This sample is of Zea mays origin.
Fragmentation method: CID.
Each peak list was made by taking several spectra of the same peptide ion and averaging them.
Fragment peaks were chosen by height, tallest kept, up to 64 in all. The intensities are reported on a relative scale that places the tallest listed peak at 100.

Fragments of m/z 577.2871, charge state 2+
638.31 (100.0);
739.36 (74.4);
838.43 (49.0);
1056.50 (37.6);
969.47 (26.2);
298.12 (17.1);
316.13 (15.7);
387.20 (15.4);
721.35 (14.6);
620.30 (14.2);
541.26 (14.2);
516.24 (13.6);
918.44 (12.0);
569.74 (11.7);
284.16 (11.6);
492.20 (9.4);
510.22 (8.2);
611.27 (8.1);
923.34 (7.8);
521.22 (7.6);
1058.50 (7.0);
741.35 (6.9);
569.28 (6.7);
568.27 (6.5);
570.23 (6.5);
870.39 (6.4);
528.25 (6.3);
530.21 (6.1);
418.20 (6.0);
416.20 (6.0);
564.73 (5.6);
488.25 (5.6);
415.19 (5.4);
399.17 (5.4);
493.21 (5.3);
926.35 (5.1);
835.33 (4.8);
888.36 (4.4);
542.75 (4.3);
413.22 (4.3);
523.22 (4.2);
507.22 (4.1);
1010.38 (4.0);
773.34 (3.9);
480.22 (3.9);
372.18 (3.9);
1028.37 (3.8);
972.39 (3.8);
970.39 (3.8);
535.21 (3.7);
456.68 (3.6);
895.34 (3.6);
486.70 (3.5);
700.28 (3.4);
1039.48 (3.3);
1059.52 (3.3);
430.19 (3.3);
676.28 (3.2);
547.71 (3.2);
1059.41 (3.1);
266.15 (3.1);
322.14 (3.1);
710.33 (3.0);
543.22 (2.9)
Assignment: PSMVTPGAEHK (confidence 99%)
Formula: C49H80N14O16S | Theoretical neutral mass: 1152.5597 Da
Annotation: {"266.15": "y(2)-H2O", "284.16": "y(2)", "298.12": "b(3)-H2O", "316.13": "b(3)", "387.20": "a(4)", "415.19": "b(4)", "488.25": "a(5)", "516.24": "b(5)", "541.26": "y(5)", "568.27": "parent-H2O++", "620.30": "y(6)-H2O", "638.31": "y(6)", "721.35": "y(7)-H2O", "739.36": "y(7)", "741.35": "b(8)", "838.43": "y(8)", "870.39": "b(9)", "969.47": "y(9)", "1039.48": "y(10)-NH3", "1056.50": "y(10)"}